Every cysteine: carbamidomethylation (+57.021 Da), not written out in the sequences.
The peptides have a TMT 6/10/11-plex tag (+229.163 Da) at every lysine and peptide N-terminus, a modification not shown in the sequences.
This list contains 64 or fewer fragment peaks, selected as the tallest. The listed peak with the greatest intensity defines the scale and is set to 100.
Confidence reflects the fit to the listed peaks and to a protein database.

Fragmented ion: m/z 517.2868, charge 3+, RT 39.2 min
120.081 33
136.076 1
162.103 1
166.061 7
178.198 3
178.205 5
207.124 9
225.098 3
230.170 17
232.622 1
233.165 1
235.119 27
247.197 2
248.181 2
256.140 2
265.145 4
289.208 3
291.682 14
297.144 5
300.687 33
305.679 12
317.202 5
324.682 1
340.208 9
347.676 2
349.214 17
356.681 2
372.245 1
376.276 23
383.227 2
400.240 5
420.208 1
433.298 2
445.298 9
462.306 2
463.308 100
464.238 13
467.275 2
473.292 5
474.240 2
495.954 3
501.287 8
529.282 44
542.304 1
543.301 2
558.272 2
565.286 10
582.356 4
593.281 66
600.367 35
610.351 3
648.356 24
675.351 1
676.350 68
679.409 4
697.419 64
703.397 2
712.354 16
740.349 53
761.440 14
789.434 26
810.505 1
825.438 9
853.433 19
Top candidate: SM[+15.9949]EFIPHSK
Conf.: 99%
Other contenders: -
Modifications: oxidation on M2
Calculated mass: 1548.8376 Da
Precursor mass error: +0.6 ppm
Backbone bonds with an ion: 8 of 8
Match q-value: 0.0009
From protein: Translational activator of cytochrome c oxidase 1 (Taco1, Q8K0Z7)
Organism: Mus musculus
Measured neutral mass: 1548.839 Da
Cleavage: one end was not made by the enzyme
Order taken from the database: none
Interpreted peaks: y2 463.308, b4-CH4SO 676.350, b3 593.281, y4 697.419, b4 740.349, b3-CH4SO 529.282, y3 600.367, F immonium 120.081, y3^2+ 300.687, int. PH 235.119, b5-CH4SO 789.434, y1 376.276, b5 853.433, cleaved tag 230.170, y4^2+ 349.214, a4 712.354, y3-H2O^2+ 291.682, b2 464.238, a3 565.286, y2-H2O 445.298, int. PH-CO 207.124, y4-H2O^2+ 340.208, a5 825.438, b1 317.202, b2-CH4SO 400.240, y3-H2O 582.356, y4-H2O 679.409, a1 289.208, precursor-CH4SO^3+ 495.954, int. HS 225.098, y5 810.505

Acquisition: The sample under study is from Mus musculus. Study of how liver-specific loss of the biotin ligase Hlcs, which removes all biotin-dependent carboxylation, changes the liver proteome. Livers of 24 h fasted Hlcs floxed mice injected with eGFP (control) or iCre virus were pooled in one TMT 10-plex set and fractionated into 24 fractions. The sample: run type: fraction series; material: liver; genotype: Hlcs floxed; time: 24 h fasted; tmt mix: eGFP-injected control and iCre-injected Hlcs liver knockout; fraction: 3. The proteins had been digested by trypsin. Mass spectrometer: Orbitrap Fusion Lumos. Fragmentation method: HCD.